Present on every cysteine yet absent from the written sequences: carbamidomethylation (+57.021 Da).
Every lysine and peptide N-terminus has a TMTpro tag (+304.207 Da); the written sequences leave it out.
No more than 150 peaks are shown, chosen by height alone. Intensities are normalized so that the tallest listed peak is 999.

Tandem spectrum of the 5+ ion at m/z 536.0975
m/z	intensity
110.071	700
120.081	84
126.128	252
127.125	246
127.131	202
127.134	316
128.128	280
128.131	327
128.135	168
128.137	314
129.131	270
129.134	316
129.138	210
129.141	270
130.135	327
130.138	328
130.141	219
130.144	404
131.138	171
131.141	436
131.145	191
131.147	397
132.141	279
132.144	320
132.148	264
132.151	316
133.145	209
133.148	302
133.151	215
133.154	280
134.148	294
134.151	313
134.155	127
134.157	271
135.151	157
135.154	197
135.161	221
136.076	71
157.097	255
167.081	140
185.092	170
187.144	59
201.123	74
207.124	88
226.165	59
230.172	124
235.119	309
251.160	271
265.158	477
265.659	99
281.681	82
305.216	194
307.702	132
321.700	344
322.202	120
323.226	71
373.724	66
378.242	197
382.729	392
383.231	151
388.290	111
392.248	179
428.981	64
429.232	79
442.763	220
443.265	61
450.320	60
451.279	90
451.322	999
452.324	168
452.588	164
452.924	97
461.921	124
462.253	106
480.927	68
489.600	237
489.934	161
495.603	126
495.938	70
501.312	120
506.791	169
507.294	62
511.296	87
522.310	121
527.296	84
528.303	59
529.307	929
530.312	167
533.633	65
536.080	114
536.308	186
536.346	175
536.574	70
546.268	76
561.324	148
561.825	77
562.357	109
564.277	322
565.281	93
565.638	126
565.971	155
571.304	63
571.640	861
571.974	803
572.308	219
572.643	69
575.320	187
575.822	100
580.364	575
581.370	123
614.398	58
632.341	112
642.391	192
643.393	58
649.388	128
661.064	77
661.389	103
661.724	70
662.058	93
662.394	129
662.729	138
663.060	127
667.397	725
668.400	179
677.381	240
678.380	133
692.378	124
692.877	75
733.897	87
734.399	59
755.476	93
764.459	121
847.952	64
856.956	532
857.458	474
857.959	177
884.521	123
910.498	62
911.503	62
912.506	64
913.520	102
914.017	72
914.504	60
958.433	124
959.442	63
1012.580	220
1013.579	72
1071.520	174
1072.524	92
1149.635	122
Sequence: SHILEQHPHTLDLSPSEK - 0.99
PTMs: only the fixed ones
Elemental formula: C106[13C]14H192N28[15N]4O36
Monoisotopic mass: 2675.4528 Da
Bonds covered: 14 of 17
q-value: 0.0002
Organism: Homo sapiens
Precursor neutral mass: 2675.451 Da
Residues whose order the peaks leave open: P8-H9, L11-D12, L13-S14
Identified fragments:
immonium H	110.071
reporter	126.128
reporter	127.125
reporter	127.131
reporter	127.134
reporter	128.128
reporter	128.131
reporter	128.135
reporter	128.137
reporter	129.131
reporter	129.134
reporter	129.138
reporter	129.141
reporter	130.135
reporter	130.138
reporter	130.141
reporter	130.144
reporter	131.138
reporter	131.141
reporter	131.145
reporter	131.147
reporter	132.141
reporter	132.144
reporter	132.148
reporter	132.151
reporter	133.145
reporter	133.148
reporter	133.151
reporter	133.154
reporter	134.148
reporter	134.151
reporter	134.155
reporter	134.157
reporter	135.151
reporter	135.154
reporter	135.161
int(SP-CO)	157.097
int(SP-H2O)	167.081
int(SP)	185.092
int(LS)	201.123
int(HP-CO)	207.124
y1 2+	226.165
int(HP)	235.119
b2 2+	265.158
b2 2+ iso1	265.659
y2-H2O 2+	281.681
intact tag	305.216
b3 2+	321.700
b3 2+ iso1	322.202
y4-H2O 2+	373.724
b4 2+	378.242
y4 2+	382.729
y4 2+ iso1	383.231
b1	392.248
int(LDLS)	429.232
b5 2+	442.763
b5 2+ iso1	443.265
y1	451.322
y1 iso1	452.324
b9 3+	461.921
b9 3+ iso1	462.253
b10 3+	495.603
b10 3+ iso1	495.938
a2	501.312
b6 2+	506.791
b6 2+ iso1	507.294
b2-H2O	511.296
b2	529.307
b2 iso1	530.312
y2-H2O	562.357
int(PHTLD)	564.277
int(PHTLD) iso1	565.281
b12 3+	571.640
b12 3+ iso1	571.974
b12 3+ iso2	572.308
b12 3+ iso3	572.643
b7 2+	575.320
b7 2+ iso1	575.822
y2	580.364
y2 iso1	581.370
a3	614.398
b3	642.391
b3 iso1	643.393
y3-H2O	649.388
y3	667.397
y3 iso1	668.400
b9 2+	692.378
b9 2+ iso1	692.877
b10-H2O 2+	733.897
b10-H2O 2+ iso1	734.399
b4	755.476
b12-H2O 2+	847.952
b12 2+	856.956
b12 2+ iso1	857.458
b12 2+ iso2	857.959
b5	884.521
b6	1012.580
b6 iso1	1013.579
b7	1149.635

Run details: This sample is of Homo sapiens origin. Sample details: material: cells. For digestion, trypsin was used. Peptides were fragmented with HCD.